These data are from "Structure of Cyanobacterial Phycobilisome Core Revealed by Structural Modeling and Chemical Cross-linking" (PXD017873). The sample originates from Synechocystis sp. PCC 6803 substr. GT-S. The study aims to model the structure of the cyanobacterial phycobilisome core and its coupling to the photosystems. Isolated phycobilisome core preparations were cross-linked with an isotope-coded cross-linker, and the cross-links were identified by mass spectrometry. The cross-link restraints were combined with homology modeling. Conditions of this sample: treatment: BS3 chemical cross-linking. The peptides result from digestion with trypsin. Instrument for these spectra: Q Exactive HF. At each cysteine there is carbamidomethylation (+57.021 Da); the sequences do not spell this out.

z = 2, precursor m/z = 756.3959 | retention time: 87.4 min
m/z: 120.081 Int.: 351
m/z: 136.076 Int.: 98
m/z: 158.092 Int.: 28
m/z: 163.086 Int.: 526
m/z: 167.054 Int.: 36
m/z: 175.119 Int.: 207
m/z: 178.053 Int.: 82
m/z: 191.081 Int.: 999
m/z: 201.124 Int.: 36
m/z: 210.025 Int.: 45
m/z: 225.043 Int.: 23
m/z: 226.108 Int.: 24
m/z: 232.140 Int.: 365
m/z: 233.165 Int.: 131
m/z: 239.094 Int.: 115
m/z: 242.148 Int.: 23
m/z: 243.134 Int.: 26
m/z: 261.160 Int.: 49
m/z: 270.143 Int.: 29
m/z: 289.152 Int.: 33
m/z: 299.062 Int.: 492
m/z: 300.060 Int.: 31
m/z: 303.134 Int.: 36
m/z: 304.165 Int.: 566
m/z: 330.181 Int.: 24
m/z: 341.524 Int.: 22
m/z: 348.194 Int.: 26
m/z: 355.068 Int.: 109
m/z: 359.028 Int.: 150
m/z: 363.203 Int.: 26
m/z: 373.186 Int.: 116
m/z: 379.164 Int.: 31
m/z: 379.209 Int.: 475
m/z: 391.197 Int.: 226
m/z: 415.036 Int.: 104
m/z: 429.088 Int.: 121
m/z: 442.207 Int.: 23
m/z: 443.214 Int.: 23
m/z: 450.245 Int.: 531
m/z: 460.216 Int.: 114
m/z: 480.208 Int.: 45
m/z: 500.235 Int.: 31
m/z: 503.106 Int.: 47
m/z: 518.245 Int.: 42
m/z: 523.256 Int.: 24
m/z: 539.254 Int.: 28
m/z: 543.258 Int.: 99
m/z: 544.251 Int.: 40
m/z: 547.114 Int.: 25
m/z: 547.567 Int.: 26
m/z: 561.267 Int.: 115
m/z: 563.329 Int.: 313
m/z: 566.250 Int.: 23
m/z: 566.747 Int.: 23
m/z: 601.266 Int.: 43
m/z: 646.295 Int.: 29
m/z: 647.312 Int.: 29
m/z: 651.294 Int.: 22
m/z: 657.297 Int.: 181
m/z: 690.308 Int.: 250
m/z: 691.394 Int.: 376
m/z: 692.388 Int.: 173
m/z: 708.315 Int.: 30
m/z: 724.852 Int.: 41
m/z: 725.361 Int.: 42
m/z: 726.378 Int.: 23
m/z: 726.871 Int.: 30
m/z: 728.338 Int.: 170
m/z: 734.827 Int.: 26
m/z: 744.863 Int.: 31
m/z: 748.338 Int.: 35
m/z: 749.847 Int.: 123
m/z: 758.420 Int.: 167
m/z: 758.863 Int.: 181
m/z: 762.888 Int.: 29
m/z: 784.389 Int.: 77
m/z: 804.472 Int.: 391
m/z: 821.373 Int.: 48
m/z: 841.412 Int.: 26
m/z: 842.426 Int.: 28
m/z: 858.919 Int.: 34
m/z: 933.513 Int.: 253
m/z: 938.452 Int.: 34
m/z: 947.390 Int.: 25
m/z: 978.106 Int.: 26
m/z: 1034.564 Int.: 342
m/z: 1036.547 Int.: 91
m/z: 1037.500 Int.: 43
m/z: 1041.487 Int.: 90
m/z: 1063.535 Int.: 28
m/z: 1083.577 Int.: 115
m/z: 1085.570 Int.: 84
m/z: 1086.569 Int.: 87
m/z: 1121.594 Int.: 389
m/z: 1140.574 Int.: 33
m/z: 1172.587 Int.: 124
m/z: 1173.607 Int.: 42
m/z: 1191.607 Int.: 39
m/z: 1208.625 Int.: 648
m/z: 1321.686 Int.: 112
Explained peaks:
120.081	immonium F
158.092	y1-17
163.086	a1
175.119	y1
191.081	b1
201.124	int(LS)
232.140	y2
242.148	int(LQ)
243.134	int(EL)
304.165	b2
363.203	a3
373.186	b3-18
379.209	y3
391.197	b3
450.245	y4
460.216	b4-18
561.267	b5-18
563.329	y5
690.308	b6-18
691.394	y6
708.315	b6
804.472	y7
933.513	y8
1034.564	y9
1121.594	y10
1191.607	y11-17
1208.625	y11
Possible sequences:
* (carb)-FLSSTELQIAFGR - 0.90
PTMs: carbamylation on the N-terminus
Backbone bonds with an ion: 12 of 12
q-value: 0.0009
Taxon: Synechocystis sp.
Neutral mass: 1510.777 Da
Residues whose order the peaks leave open: none